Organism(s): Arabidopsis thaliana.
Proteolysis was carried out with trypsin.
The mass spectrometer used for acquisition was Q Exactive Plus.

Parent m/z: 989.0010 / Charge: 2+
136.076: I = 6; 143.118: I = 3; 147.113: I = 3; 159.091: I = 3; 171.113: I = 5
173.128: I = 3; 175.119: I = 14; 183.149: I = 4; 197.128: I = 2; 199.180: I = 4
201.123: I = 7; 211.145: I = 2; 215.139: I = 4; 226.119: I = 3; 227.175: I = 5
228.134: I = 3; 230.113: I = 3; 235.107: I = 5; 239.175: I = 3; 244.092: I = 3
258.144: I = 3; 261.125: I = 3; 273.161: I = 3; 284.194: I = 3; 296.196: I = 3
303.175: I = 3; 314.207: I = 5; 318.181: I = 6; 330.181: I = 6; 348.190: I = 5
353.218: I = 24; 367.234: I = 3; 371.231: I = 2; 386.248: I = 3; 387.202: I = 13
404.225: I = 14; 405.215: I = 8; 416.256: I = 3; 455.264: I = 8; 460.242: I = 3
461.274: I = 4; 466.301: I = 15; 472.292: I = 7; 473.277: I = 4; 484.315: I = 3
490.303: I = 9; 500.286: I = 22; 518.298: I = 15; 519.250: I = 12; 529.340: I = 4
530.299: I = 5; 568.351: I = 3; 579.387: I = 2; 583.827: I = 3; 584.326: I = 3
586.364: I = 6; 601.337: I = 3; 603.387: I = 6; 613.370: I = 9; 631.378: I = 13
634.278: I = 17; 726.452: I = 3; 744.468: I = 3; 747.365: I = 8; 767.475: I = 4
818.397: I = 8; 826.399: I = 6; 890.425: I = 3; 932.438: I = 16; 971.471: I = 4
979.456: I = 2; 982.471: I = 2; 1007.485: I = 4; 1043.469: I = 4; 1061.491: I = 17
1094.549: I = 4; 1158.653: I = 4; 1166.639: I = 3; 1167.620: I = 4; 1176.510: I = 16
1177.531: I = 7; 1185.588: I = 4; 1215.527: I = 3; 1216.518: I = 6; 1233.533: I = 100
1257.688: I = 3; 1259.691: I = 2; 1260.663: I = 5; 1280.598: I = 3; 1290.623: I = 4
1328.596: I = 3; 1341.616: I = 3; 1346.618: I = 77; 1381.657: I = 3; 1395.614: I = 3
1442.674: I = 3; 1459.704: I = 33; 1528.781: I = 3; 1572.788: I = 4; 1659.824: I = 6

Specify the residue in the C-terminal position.
Arginine [R].

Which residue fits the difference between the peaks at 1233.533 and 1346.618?
The residue matching the gap of 113.085 is leucine or isoleucine (L/I), residue mass 113.084.

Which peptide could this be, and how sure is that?
1. GLFSLILGDENAIDDTQR: 0.99

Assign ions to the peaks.
y1 175.119
y2 303.175
y3 404.225
y4 519.250
y5 634.278
y6 747.365
y7 818.397
y8 932.438
y9 1061.491
y10 1176.510
y11 1233.533
y12 1346.618
y13 1459.704
y14 1572.788
y15 1659.824
b2 171.113
b3 318.181
b4 405.215
b5 518.298
b6 631.378
b7 744.468
y9-H2O 1043.469
y11-H2O 1215.527
y11-NH3 1216.518
y12-H2O 1328.596
y13-NH3 1442.674
b4-H2O 387.202
b5-H2O 500.286
b6-H2O 613.370
b7-H2O 726.452
a2 143.118
a5 490.303
a6 603.387
internal SL-CO 173.128
internal LI-CO 199.180
internal SL 201.123
internal LI 227.175
internal TQ 230.113
internal FS 235.107
internal EN 244.092
internal ILG 284.194
internal SLI-H2O 296.196
internal SLI 314.207
internal LFS-H2O 330.181
internal LFS 348.190
internal LFSL 461.274

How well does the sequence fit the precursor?
The computed m/z is 988.9998; the error is therefore +1.2 ppm.

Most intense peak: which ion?
The m/z 1233.533 peak is y11, meaning the last 11 residues (GDENAIDDTQR), charge 1+.

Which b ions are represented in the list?
b2, b3, b4, b5, b6 and b7.

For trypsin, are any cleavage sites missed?
None.